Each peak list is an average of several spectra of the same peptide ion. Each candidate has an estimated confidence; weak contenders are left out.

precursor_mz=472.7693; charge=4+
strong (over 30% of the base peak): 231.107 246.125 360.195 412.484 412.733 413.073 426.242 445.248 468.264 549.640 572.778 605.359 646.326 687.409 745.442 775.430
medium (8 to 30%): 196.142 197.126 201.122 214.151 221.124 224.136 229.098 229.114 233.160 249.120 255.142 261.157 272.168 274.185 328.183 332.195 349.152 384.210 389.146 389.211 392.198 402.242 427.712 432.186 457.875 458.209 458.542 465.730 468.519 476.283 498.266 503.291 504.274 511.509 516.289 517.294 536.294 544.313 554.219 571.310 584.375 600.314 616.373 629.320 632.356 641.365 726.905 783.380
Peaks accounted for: 549.640 y14^3+, 775.430 y13^2+, 412.484 y14^4+, 468.264 y4, 412.733 y14^4+ iso1, 605.359 y10^2+, 517.294 y13^3+, 214.151 a2, 468.519 prec-17^4+, 274.185 y2, 726.905 y12^2+, 516.289 int. PYRV, 224.136 b2-18
Candidates, best first:
#1 QIPPNEPYRVILGHVR [90%]
Mods: none | Monoisotopic mass: 1887.0479 Da | Share of listed intensity explained: 29% | Order not shown by the fragments: Q1-I2, N5-E6, P7-L12, G13-H14, V15-R16

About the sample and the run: The sample under study is from Zea mays. MS2 fragmentation method: CID.